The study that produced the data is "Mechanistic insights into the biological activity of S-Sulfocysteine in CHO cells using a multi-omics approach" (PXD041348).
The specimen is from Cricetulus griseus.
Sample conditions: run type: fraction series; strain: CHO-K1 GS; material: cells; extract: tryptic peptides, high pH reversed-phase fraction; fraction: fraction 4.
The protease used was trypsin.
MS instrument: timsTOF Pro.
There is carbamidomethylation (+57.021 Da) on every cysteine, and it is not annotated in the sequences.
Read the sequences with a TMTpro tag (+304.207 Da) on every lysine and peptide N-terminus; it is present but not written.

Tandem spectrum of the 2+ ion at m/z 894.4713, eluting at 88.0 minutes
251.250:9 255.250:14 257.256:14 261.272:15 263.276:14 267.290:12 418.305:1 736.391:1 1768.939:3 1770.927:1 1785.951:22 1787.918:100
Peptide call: TGSWPCQPQGPLR
Reliability: toss-up, 60%
Close rivals: something else, toss-up, 40%
Observed mass: 1786.928 Da
Peak assignments:
b4+: 736.391
prec+: 1787.918